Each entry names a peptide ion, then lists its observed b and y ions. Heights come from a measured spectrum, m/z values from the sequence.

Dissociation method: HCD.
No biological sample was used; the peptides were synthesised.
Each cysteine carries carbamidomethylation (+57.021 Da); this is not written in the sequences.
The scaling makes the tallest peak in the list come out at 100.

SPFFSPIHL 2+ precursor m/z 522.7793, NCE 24
'132.102': 2 <y1>; '185.092': 54 <b2>
'269.161': 29 <y2>; '332.160': 49 <b3>
'430.737': 39 <y7^2>; '457.232': 44 <b8^2>
'479.263': 69 <y8^2>; '566.330': 96 <y5>
'713.398': 98 <y6>; '776.398': 19 <b7>
'860.466': 100 <y7>; '913.457': 2 <b8>
'957.519': 2 <y8>

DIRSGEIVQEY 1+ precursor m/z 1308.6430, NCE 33
'182.081': 4 <y1>; '229.118': 5 <b2>
'385.219': 14 <b3>; '439.182': 5 <y3>
'472.251': 4 <b4>; '658.315': 17 <b6>
'771.400': 4 <b7>; '870.468': 3 <b8>
'998.527': 4 <b9>; '1080.532': 5 <y9>
'1127.569': 14 <b10>; '1193.616': 100 <y10>

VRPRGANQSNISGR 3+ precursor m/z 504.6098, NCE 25
'175.119': 14 <y1>; '256.177': 17 <b2>
'317.169': 5 <y6^2>; '319.172': 12 <y3>
'376.220': 15 <b7^2>; '432.257': 15 <y4>
'540.786': 8 <b10^2>; '546.299': 13 <y5>
'597.329': 16 <b11^2>; '628.826': 100 <y12^2>
'633.331': 11 <y6>; '640.845': 22 <b12^2>
'669.355': 29 <b13^2>

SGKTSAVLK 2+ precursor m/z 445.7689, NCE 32
'145.061': 10 <b2>; '147.113': 100 <y1>
'260.197': 51 <y2>; '273.156': 12 <b3>
'316.174': 4 <b7^2>; '359.265': 7 <y3>
'373.742': 19 <y7^2>; '374.203': 17 <b4>
'402.253': 22 <y8^2>; '430.302': 6 <y4>
'461.235': 5 <b5>; '517.334': 24 <y5>
'532.273': 31 <b6>; '618.382': 79 <y6>
'631.341': 41 <b7>; '744.425': 12 <b8>
'746.477': 10 <y7>; '803.499': 5 <y8>

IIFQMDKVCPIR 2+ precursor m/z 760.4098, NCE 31
'175.119': 17 <y1>; '227.175': 44 <b2>
'288.203': 1 <y2>; '374.244': 8 <b3>
'385.256': 20 <y3>; '386.729': 1 <y6^2>
'444.242': 1 <y7^2>; '502.302': 7 <b4>
'509.762': 8 <y8^2>; '545.286': 30 <y4>
'573.792': 15 <y9^2>; '633.343': 3 <b5>
'644.355': 25 <y5>; '647.326': 100 <y10^2>
'703.868': 27 <y11^2>; '748.370': 3 <b6>
'772.450': 32 <y6>; '876.465': 2 <b7>
'887.477': 37 <y7>; '975.533': 5 <b8>
'1018.517': 53 <y8>; '1135.564': 3 <b9>
'1146.576': 28 <y9>; '1232.617': 1 <b10>
'1293.644': 47 <y10>; '1345.701': 1 <b11>
'1406.728': 2 <y11>

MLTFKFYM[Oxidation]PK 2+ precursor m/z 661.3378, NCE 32
'147.113': 15 <y1>; '244.166': 100 <y2>
'245.132': 85 <b2>; '346.180': 50 <b3>
'391.201': 22 <y3>; '415.217': 22 <y6^2>
'466.241': 1 <b7^2>; '488.752': 18 <y7^2>
'493.248': 3 <b4>; '539.276': 70 <y8^2>
'554.264': 32 <y4>; '595.818': 33 <y9^2>
'621.343': 5 <b5>; '701.333': 80 <y5>
'768.411': 12 <b6>; '829.428': 57 <y6>
'931.475': 9 <b7>; '976.496': 38 <y7>
'1077.544': 57 <y8>; '1190.628': 7 <y9>

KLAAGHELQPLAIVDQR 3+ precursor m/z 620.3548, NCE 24
'175.119': 12 <y1>; '242.186': 7 <b2>
'303.178': 42 <y2>; '351.201': 25 <y6^2>
'354.195': 7 <b7^2>; '410.737': 15 <b8^2>
'418.204': 9 <y3>; '456.269': 87 <y8^2>
'474.767': 100 <b9^2>; '517.273': 35 <y4>
'523.293': 15 <b10^2>; '579.835': 39 <b11^2>
'615.354': 70 <b12^2>; '630.357': 36 <y5>
'671.896': 11 <b13^2>; '701.394': 64 <y6>
'809.439': 26 <y15^2>; '820.468': 14 <b8>
'865.981': 17 <y16^2>; '911.531': 73 <y8>
'948.526': 37 <b9>

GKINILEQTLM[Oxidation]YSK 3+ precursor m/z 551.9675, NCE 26
'147.113': 18 <y1>; '186.124': 18 <b2>
'234.145': 16 <y2>; '299.208': 5 <b3>
'320.213': 12 <b6^2>; '329.167': 7 <y5^2>
'379.691': 5 <y6^2>; '384.734': 14 <b7^2>
'397.208': 20 <y3>; '443.721': 4 <y7^2>
'499.287': 7 <b9^2>; '526.335': 100 <b5>
'544.244': 49 <y4>; '639.419': 44 <b6>
'657.328': 66 <y5>; '734.889': 13 <y12^2>
'758.375': 81 <y6>; '768.461': 30 <b7>
'886.434': 42 <y7>; '896.520': 16 <b8>
'1015.477': 24 <y8>

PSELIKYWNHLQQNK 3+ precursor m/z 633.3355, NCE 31
'131.081': 5 <y2^2>; '147.113': 55 <y1>
'185.092': 80 <b2>; '195.111': 8 <y3^2>
'261.156': 32 <y2>; '314.135': 70 <b3>
'384.212': 27 <y6^2>; '389.214': 17 <y3>
'416.234': 6 <b7^2>; '427.219': 68 <b4>
'441.233': 8 <y7^2>; '509.274': 8 <b8^2>
'517.273': 46 <y4>; '534.273': 9 <y8^2>
'540.303': 24 <b5>; '566.295': 10 <b9^2>
'615.804': 54 <y9^2>; '630.357': 50 <y5>
'634.825': 18 <b10^2>; '679.852': 59 <y10^2>
'691.367': 34 <b11^2>; '736.394': 57 <y11^2>
'755.396': 22 <b12^2>; '767.416': 34 <y6>
'792.936': 27 <y12^2>; '819.425': 23 <b13^2>
'857.457': 57 <y13^2>; '876.447': 14 <b14^2>
'881.459': 26 <y7>; '900.973': 100 <y14^2>
'1067.538': 23 <y8>; '1230.601': 26 <y9>